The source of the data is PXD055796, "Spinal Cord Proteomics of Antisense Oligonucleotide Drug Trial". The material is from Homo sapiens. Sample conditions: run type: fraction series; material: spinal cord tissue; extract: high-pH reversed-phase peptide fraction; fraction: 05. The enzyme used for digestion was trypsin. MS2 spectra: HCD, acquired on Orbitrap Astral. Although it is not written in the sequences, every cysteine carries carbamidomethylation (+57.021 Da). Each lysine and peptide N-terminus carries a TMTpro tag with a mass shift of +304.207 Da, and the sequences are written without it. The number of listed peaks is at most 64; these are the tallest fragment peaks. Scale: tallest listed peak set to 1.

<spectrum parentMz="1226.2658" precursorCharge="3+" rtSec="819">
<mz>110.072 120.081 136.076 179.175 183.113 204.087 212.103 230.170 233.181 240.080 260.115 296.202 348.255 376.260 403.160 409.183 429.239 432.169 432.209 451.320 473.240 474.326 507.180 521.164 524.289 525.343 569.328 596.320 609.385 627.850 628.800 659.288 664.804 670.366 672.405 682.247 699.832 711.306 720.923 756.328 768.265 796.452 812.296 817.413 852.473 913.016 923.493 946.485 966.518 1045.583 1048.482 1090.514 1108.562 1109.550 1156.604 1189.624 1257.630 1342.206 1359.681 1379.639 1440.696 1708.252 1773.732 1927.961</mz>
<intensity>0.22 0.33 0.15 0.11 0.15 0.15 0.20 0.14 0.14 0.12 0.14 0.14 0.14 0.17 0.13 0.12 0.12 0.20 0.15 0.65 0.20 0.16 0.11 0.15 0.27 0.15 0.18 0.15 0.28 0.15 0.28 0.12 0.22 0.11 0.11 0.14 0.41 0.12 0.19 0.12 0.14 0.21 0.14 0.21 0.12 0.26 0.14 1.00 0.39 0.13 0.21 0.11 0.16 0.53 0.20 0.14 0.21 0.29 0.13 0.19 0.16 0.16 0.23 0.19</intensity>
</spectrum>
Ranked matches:
  YTTFEYPNTISFSCNTGFYLNGADSAK	strong
PTMs: only the fixed ones
Molecular formula: C154[13C]14H244N34[15N]4O52S
Error: +1.8 ppm
Bonds covered: 8 of 26
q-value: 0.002
Source protein: Beta-2-glycoprotein 1 (APOH, P02749)
Taxon: Homo sapiens
Neutral mass: 3675.776 Da
Fragment annotation: imm F = 120.08; imm Y = 136.08; y1+ = 451.32; b2+ = 569.33; y3+ = 609.39; b3+ = 670.37; y6+ = 852.47; b5+ = 946.49; y7+ = 966.52; b6+ = 1109.55